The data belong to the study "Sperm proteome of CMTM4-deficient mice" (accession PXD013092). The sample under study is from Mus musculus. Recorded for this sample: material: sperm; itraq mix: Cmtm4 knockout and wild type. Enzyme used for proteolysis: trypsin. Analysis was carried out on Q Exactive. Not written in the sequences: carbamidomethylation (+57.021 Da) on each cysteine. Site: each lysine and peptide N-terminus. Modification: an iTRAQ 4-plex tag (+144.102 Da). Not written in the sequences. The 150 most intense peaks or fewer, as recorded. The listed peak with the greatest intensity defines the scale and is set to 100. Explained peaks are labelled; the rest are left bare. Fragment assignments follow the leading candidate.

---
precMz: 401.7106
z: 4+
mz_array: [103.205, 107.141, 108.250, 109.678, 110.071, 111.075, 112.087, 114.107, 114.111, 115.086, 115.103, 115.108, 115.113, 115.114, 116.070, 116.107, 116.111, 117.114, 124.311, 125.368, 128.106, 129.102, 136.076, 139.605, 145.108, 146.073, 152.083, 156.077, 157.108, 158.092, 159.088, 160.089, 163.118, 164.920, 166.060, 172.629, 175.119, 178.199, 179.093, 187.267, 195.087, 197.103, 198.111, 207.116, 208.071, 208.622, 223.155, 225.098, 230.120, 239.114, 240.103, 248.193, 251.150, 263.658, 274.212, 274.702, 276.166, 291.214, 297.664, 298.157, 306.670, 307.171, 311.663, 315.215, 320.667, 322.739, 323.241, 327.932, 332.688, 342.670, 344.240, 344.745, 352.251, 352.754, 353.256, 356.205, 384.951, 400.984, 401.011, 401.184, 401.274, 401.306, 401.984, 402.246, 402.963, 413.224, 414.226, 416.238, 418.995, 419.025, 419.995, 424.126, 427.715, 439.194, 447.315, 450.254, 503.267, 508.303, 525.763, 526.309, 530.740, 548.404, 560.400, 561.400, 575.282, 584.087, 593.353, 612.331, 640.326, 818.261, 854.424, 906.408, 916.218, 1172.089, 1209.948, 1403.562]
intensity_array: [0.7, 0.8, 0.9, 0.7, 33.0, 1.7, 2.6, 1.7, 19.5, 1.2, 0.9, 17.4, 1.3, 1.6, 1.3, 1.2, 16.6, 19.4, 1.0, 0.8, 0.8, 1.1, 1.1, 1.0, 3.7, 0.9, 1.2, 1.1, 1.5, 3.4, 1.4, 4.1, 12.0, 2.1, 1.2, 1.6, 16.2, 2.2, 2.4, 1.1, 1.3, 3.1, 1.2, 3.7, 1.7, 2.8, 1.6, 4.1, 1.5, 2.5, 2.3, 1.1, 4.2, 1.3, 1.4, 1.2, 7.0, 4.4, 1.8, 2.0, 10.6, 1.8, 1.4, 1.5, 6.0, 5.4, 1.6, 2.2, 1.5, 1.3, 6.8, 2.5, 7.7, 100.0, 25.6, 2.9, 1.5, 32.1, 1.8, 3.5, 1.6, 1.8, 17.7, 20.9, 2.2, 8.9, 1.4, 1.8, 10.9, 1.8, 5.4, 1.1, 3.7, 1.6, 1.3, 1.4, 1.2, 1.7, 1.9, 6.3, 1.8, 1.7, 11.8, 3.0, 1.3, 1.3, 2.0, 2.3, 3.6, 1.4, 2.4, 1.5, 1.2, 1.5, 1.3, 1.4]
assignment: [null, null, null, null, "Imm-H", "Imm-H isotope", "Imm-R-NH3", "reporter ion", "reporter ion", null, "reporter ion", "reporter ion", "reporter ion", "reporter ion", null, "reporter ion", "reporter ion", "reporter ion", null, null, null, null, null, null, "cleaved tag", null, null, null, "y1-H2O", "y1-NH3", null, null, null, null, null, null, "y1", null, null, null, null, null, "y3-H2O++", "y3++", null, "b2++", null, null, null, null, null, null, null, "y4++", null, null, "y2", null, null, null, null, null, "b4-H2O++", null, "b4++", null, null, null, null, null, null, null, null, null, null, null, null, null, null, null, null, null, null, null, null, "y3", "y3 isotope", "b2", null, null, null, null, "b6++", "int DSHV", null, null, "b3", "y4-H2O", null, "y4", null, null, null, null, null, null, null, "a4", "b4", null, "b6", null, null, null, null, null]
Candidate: RDSHVDSHLHTR
Confidence: firm, 99%
Modified residues: only the fixed ones
Monoisotopic mass: 1602.8097 Da
Precursor mass error: +2.2 ppm
Matched intensity: 34%
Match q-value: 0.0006
Species: Mus musculus
Specificity: one end was not made by the enzyme
Order not fixed by the main ion series: R1-D2, V5-D6, S7-H8